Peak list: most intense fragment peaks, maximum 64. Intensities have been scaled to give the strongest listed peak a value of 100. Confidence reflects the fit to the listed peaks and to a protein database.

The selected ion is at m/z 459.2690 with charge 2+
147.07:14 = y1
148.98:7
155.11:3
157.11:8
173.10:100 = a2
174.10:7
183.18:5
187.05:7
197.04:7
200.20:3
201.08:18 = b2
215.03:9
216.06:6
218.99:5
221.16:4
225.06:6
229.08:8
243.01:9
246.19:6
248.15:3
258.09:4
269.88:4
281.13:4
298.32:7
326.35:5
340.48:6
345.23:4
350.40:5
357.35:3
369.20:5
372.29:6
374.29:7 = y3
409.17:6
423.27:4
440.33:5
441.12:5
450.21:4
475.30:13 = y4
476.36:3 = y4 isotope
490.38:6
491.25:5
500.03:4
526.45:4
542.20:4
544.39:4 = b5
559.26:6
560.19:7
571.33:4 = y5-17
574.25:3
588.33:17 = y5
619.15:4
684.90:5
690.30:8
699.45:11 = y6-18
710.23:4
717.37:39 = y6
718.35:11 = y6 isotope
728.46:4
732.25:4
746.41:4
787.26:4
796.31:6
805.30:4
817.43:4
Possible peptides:
- TVEITNLK [high]
Mods: none | Formula: C40H72N10O14 | Monoisotopic mass: 916.5229 Da | Mass error: +0.5 ppm | Bonds covered: 5 of 7 | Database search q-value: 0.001 | Protein: Pyridine nucleotide-disulfide oxidoreductase (HMPREF0389_01201, D6GSW4) | Protein positions: 89-96 | Protein's organism: Filifactor alocis | Neutral mass: 916.523 Da | Order not shown by the fragments: T1-V2, N6-L7

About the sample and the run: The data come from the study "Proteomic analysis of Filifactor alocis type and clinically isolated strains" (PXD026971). The analysed material came from Filifactor alocis. Protease for the digest: trypsin. For these measurements the instrument was Orbitrap Fusion and fragmentation was done by HCD. Fragment masses are of low resolution, good to about 0.5 m/z.